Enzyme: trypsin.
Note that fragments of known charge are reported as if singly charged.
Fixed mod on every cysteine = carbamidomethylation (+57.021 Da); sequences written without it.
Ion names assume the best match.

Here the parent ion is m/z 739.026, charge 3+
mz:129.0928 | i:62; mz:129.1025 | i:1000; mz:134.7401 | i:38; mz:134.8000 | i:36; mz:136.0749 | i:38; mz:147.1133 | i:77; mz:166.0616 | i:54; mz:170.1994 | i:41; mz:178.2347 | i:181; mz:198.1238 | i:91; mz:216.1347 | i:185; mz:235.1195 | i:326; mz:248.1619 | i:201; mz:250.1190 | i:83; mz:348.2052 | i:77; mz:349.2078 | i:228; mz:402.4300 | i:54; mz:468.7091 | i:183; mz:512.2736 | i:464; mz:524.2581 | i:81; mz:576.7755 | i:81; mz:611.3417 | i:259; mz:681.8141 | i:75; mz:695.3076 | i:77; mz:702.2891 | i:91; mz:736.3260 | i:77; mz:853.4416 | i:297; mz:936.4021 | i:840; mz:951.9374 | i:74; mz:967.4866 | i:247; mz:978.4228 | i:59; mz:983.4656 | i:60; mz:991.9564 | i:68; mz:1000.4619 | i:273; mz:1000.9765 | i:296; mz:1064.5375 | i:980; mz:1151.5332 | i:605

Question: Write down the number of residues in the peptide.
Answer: Peptide length = 19 residues.

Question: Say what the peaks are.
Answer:
147.1133 → y(1)
248.1619 → y(2)
349.2078 → y(3)
512.2736 → y(4)
611.3417 → y(5)
853.4416 → y(7)
967.4866 → y(8)
1064.5375 → y(9)
951.9374 → y(16)²⁺
1000.4619 → y(17)²⁺
216.1347 → b(2)
1151.5332 → b(10)
681.8141 → b(12)²⁺
129.1025 → y(1)-H2O
524.2581 → y(9)-NH3²⁺
991.9564 → y(17)-NH3²⁺
198.1238 → b(2)-H2O
235.1195 → internal PH
348.2052 → internal PHL
136.0749 → Y immonium

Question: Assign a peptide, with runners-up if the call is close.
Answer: SKPHLKDDDDPNNQVYTTK, 99%

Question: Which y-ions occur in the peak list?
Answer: y1, y2, y3, y4, y5, y7, y8, y9, y16 and y17.

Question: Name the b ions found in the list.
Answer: b2, b10 and b12.

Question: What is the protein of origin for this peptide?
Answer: Ankyrin-1-like isoform X1 (LOC113497879, A0A7E5VYS0, Trichoplusia ni), residues 1566 to 1584.

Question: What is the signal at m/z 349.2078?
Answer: m/z 349.2078 represents y(3), namely the last 3 residues (TTK), charge 1+.